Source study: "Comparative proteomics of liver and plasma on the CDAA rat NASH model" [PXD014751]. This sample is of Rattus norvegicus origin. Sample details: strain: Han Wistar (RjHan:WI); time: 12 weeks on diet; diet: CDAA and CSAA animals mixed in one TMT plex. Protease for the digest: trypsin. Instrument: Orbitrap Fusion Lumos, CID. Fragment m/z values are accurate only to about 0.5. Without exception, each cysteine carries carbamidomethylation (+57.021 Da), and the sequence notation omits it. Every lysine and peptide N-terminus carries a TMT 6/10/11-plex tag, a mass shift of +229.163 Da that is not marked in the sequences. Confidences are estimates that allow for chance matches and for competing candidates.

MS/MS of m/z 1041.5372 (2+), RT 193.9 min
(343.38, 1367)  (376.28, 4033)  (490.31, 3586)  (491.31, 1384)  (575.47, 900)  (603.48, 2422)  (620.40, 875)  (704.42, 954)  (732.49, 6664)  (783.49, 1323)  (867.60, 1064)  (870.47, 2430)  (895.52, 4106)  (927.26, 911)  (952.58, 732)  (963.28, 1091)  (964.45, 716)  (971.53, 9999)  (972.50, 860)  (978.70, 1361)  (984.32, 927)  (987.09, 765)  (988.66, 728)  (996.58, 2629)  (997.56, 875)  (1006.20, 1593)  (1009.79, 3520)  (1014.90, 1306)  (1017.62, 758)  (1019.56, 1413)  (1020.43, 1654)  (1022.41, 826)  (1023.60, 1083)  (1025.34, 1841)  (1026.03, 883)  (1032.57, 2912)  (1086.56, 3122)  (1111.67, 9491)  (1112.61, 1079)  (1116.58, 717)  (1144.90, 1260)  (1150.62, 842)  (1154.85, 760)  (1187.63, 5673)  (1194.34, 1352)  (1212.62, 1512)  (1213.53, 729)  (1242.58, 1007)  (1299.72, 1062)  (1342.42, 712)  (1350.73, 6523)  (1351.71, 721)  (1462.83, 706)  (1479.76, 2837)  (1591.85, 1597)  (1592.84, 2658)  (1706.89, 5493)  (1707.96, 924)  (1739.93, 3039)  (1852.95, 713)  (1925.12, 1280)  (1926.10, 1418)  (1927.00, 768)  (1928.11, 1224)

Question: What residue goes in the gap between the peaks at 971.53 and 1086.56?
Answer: The residue mass of aspartate (D) is 115.03, which matches the gap of 115.03.

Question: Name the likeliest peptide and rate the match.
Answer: LFLEYTDTSYEDK
Confidence in the match: 99%

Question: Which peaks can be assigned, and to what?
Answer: 343.38 = b1, 376.28 = y1, 490.31 = b2, 575.47 = a3, 603.48 = b3, 620.40 = y3, 704.42 = a4, 732.49 = b4, 783.49 = y4, 867.60 = a5, 870.47 = y5, 895.52 = b5, 971.53 = y6, 972.50 = y6 M+1, 978.70 = b6-H2O, 996.58 = b6, 997.56 = b6 M+1, 1032.57 = precursor-H2O^2, 1086.56 = y7, 1111.67 = b7, 1112.61 = b7 M+1, 1187.63 = y8, 1212.62 = b8, 1213.53 = b8 M+1, 1299.72 = b9, 1350.73 = y9, 1351.71 = y9 M+1, 1462.83 = b10, 1479.76 = y10, 1591.85 = b11, 1592.84 = y11, 1706.89 = b12, 1707.96 = b12 M+1, 1739.93 = y12

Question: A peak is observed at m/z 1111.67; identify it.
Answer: The annotation at m/z 1111.67 is b7, which stands for the first 7 residues (LFLEYTD), charge 1+.